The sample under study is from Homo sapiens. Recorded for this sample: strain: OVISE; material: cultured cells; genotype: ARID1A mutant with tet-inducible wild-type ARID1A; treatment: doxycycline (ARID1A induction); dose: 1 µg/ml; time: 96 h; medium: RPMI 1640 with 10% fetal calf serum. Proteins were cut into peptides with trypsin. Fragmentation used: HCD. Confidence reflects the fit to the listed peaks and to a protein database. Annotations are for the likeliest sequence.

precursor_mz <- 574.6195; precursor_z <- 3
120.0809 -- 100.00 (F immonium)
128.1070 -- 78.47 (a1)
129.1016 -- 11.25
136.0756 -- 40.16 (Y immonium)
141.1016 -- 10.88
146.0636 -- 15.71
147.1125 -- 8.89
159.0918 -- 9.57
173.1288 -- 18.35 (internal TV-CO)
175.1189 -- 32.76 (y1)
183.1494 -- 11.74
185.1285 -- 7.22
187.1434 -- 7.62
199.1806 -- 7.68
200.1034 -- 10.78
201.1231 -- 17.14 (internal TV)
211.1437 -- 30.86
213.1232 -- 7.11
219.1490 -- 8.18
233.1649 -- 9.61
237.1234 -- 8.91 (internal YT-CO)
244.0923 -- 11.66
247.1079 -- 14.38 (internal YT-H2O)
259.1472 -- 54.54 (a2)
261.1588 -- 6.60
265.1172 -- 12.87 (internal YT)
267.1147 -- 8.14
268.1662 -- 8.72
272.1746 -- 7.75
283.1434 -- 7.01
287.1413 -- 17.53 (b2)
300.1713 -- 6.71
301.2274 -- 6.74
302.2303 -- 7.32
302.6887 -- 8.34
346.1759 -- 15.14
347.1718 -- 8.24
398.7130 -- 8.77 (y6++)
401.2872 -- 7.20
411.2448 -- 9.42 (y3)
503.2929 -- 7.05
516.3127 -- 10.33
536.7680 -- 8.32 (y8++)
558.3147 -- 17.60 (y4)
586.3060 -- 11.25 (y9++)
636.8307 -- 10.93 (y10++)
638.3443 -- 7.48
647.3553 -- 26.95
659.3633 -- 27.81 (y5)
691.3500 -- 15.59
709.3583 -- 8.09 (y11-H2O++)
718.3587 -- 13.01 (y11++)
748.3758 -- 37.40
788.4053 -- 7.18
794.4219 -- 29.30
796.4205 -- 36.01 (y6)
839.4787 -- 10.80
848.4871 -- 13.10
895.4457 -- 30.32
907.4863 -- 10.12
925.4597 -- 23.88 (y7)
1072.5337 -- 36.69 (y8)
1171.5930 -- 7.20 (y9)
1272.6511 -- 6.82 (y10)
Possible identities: {"[+42.0106]-IMYTVFEHTFHVR": 0.99}
Mods: acetylation on the N-terminus
Chemical formula: C81H116N20O20S
Theoretical neutral mass: 1720.8395 Da
Precursor mass error: -1.7 ppm
Intensity explained: 57%